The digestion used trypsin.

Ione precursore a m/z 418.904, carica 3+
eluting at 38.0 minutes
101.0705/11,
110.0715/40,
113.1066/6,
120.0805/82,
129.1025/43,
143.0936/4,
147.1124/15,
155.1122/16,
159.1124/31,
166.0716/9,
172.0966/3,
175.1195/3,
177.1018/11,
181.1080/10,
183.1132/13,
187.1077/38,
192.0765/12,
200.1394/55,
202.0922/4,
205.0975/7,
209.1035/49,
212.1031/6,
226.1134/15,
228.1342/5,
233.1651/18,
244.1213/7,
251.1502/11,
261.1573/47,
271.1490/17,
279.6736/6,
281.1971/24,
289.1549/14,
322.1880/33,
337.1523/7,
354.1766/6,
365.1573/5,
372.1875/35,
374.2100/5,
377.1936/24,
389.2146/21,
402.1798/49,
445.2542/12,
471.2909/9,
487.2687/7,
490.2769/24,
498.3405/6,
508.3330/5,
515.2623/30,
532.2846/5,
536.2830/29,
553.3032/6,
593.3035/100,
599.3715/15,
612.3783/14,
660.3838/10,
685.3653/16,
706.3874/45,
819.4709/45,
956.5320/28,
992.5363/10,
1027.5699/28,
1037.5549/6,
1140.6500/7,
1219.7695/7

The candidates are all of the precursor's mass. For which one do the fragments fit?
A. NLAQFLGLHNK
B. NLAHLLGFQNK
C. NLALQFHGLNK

The answer is B. Matched b and y ions: 6 for A, 11 for B and 6 for C.

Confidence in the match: almost certain, 99%
Annotated peaks: 147.1124 (y1); 261.1573 (y2); 389.2146 (y3); 536.2830 (y4); 593.3035 (y5); 706.3874 (y6); 819.4709 (y7); 956.5320 (y8); 1027.5699 (y9); 1140.6500 (y10); 228.1342 (b2); 129.1025 (y1-H2O); 372.1875 (y3-NH3); 532.2846 (b5-NH3); 200.1394 (a2); 177.1018 (internal-GF-CO); 181.1080 (internal-AH-CO); 205.0975 (internal-GF); 209.1035 (internal-AH); 251.1502 (internal-HL); 322.1880 (internal-LAH); 101.0705 (imm Q); 110.0715 (imm H); 120.0805 (imm F)